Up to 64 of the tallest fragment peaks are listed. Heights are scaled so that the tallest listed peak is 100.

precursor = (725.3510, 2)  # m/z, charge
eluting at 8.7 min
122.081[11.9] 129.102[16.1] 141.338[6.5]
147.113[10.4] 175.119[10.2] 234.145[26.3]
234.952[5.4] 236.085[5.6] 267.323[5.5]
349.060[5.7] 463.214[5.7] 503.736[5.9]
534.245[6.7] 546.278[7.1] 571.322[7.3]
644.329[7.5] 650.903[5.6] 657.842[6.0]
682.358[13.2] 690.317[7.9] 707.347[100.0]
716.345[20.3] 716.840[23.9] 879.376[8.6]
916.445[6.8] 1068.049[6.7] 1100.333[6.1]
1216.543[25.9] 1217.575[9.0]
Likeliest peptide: RSEVVGSSNAGGDSK
P(correct): 90%
Monoisotopic mass: 1448.6855 Da
Matched intensity: 41%
Backbone bonds with an ion: 5 of 14
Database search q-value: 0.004
Neutral mass: 1448.687 Da
Stretches of unproven order: R1-V5, G6-N9, G11-D13
Fragment assignments:
122.081[11.9](?) 129.102[16.1](y1-H2O) 141.338[6.5](?)
147.113[10.4](y1) 175.119[10.2](?) 234.145[26.3](y2)
234.952[5.4](?) 236.085[5.6](?) 267.323[5.5](?)
349.060[5.7](?) 463.214[5.7](y5) 503.736[5.9](?)
534.245[6.7](y6) 546.278[7.1](?) 571.322[7.3](b5)
644.329[7.5](?) 650.903[5.6](?) 657.842[6.0](?)
682.358[13.2](?) 690.317[7.9](?) 707.347[100.0](?)
716.345[20.3](parent-H2O^2) 716.840[23.9](parent-NH3^2) 879.376[8.6](y10)
916.445[6.8](b9) 1068.049[6.7](?) 1100.333[6.1](?)
1216.543[25.9](b13) 1217.575[9.0](?)

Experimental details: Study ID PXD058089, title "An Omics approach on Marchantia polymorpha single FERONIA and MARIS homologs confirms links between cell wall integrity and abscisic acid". Source organism: Marchantia polymorpha. Recorded for this sample: run type: fraction series; material: thallus with rhizoids; pooled conditions: Tak-1, Tak-2, Mpfer-1, Mpmri-1; extract: strong cation exchange fractionation; fraction: SCX fraction 6. Proteolytic enzyme: trypsin. The mass spectrometer used was Q Exactive Plus, with HCD as the fragmentation method.